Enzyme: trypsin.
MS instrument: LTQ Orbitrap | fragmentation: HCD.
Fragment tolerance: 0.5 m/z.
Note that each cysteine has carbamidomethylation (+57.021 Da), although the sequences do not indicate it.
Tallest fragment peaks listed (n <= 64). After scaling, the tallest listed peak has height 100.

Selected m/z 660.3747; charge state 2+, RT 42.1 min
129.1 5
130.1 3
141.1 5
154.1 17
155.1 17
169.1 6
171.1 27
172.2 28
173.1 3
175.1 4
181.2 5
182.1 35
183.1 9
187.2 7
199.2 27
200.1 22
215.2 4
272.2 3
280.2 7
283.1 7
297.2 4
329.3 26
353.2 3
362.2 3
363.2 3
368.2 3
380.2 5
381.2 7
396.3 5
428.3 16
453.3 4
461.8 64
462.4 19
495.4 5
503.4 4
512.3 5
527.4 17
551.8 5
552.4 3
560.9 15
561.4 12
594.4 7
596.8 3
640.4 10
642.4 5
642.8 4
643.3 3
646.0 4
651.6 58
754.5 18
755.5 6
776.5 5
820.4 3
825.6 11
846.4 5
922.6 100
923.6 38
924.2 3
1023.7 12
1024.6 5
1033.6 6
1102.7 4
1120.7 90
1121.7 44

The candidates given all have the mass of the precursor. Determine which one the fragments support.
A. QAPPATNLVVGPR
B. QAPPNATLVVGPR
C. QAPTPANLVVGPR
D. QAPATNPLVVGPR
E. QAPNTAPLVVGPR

The answer is QAPTPANLVVGPR, option C. Matched b and y ions: 14 for A, 13 for B, 18 for C, 14 for D and 13 for E.

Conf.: almost certain
Explained peaks:
922.6  y9
1120.7  y11
461.8  y9^2
651.6  parent-H2O^2
1121.7  y11+i
923.6  y9+i
182.1  b2-H2O
172.2  a2
329.3  y3
200.1  b2
754.5  y7
527.4  y5
428.3  y4
560.9  y11^2
1023.7  y10
825.6  y8
640.4  y6
381.2  b4-NH3
280.2  b3-NH3
755.5  y7+i
776.5  b8-NH3
512.3  y10^2
1024.6  y10+i
495.4  b5
380.2  b4-H2O
297.2  b3
175.1  y1
1102.7  y11-H2O
272.2  y2